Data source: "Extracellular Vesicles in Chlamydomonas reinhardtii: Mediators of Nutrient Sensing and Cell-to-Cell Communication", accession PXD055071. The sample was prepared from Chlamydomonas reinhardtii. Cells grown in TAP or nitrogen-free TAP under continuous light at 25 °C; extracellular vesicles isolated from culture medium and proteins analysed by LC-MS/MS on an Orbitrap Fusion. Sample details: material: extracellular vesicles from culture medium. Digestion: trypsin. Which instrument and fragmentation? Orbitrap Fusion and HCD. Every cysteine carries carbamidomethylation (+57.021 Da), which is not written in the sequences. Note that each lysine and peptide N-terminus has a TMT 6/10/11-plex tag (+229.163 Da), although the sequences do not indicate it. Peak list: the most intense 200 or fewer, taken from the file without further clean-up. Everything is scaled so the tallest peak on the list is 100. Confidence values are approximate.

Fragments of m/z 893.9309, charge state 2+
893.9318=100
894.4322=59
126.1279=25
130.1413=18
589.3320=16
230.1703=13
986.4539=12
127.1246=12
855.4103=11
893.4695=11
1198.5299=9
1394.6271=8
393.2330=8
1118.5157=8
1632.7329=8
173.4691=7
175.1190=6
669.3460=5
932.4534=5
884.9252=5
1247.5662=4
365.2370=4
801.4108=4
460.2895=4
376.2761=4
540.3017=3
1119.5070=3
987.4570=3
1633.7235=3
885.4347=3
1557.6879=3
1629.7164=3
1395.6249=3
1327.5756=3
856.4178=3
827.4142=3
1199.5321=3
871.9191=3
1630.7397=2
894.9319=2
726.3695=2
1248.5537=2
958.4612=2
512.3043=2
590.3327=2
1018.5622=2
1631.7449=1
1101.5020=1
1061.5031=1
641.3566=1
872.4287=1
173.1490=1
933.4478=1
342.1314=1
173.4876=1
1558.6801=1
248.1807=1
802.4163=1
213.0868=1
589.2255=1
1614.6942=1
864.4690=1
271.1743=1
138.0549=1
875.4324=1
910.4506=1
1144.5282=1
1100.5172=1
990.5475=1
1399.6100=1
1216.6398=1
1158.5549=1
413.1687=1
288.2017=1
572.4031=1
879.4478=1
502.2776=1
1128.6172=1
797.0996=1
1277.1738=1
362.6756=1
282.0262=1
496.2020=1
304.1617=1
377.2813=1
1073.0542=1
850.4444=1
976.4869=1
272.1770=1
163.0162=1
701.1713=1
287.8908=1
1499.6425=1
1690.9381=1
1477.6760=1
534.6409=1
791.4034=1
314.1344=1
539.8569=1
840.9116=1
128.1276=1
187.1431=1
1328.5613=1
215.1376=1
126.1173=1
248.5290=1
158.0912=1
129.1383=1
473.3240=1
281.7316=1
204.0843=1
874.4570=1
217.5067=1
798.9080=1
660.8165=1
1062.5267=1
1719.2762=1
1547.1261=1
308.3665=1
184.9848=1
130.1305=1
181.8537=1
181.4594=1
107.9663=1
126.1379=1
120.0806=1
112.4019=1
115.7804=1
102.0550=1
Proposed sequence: YFEGEMPDEATIR [0.99]
Cleavages seen: 10 of 12
Peak labels:
mz,ion
175.1190,y1
288.2017,y2
460.2895,y4
589.3320,y5
801.4108,y7
932.4534,y8
1061.5031,y9
1118.5157,y10
1247.5662,y11
1394.6271,y12
393.2330,b1
540.3017,b2
669.3460,b3
726.3695,b4
855.4103,b5
986.4539,b6
1198.5299,b8
1327.5756,b9
158.0912,y1-NH3
271.1743,y2-NH3
1100.5172,y10-H2O
365.2370,a1
512.3043,a2
641.3566,a3
827.4142,a5
958.4612,a6
884.9252,p-H2O++
893.9318,p++
187.1431,internal TI-CO
213.0868,internal PD
215.1376,internal TI
342.1314,internal PDE
413.1687,internal PDEA
102.0550,imm. E
120.0806,imm. F
230.1703,intact tag
126.1173,reporter
126.1279,reporter
127.1246,reporter
128.1276,reporter
129.1383,reporter
130.1305,reporter
130.1413,reporter
590.3327,y5 M+1
802.4163,y7 M+1
856.4178,b5 M+1
885.4347,p-H2O++ M+1
894.4322,p++ M+1
894.9319,p++ M+2
987.4570,b6 M+1
1199.5321,b8 M+1
1395.6249,y12 M+1